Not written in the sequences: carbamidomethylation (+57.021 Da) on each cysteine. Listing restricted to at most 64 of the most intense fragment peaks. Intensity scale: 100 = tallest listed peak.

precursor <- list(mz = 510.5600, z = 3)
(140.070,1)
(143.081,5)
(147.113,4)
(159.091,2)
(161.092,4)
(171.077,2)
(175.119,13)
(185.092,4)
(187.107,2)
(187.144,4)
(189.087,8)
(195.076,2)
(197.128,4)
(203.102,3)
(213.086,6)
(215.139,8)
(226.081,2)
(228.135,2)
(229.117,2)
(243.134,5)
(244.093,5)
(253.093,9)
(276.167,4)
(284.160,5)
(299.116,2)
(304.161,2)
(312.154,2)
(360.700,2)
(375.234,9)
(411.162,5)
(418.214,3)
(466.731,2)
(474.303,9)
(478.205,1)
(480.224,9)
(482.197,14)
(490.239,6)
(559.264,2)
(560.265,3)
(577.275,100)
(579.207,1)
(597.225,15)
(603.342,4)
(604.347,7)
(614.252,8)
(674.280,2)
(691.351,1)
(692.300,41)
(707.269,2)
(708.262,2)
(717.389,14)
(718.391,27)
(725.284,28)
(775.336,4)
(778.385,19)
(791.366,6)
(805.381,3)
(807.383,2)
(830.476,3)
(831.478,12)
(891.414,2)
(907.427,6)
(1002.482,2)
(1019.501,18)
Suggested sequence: HDTGADQIDPSSMR
Reliability: 0.99
Close rivals: none close
Matched intensity: 53%
Bond coverage: 9 of 13
From protein: WD repeat-containing protein 46 (wdr-46, Q19873)
Neutral mass: 1528.658 Da
Matched peaks:
(140.070,1) "?"
(143.081,5) "?"
(147.113,4) "?"
(159.091,2) "?"
(161.092,4) "?"
(171.077,2) "?"
(175.119,13) "y1"
(185.092,4) "int. PS"
(187.107,2) "?"
(187.144,4) "?"
(189.087,8) "?"
(195.076,2) "?"
(197.128,4) "?"
(203.102,3) "?"
(213.086,6) "int. DP"
(215.139,8) "?"
(226.081,2) "?"
(228.135,2) "?"
(229.117,2) "int. ID"
(243.134,5) "?"
(244.093,5) "int. DQ"
(253.093,9) "b2"
(276.167,4) "?"
(284.160,5) "?"
(299.116,2) "b6++"
(304.161,2) "?"
(312.154,2) "?"
(360.700,2) "?"
(375.234,9) "?"
(411.162,5) "b4"
(418.214,3) "?"
(466.731,2) "?"
(474.303,9) "?"
(478.205,1) "?"
(480.224,9) "y4"
(482.197,14) "b5"
(490.239,6) "?"
(559.264,2) "y5-H2O"
(560.265,3) "y10++"
(577.275,100) "y5"
(579.207,1) "b6-H2O"
(597.225,15) "b6"
(603.342,4) "?"
(604.347,7) "?"
(614.252,8) "?"
(674.280,2) "?"
(691.351,1) "?"
(692.300,41) "y6"
(707.269,2) "b7-H2O"
(708.262,2) "b7-NH3"
(717.389,14) "?"
(718.391,27) "?"
(725.284,28) "b7"
(775.336,4) "?"
(778.385,19) "?"
(791.366,6) "?"
(805.381,3) "y7"
(807.383,2) "?"
(830.476,3) "?"
(831.478,12) "?"
(891.414,2) "?"
(907.427,6) "?"
(1002.482,2) "?"
(1019.501,18) "?"

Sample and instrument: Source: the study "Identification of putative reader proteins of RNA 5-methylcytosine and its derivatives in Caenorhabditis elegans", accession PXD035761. The sample comes from Caenorhabditis elegans. Recorded for this sample: material: whole worm lysate, RNA bait pulldown; time: gravid adult; medium: NGM plates with E. coli HB101. Proteolysis was carried out with trypsin. Instrument used: Q Exactive. Fragment m/z values are singly charged equivalents where a charge could be assigned, and as recorded otherwise.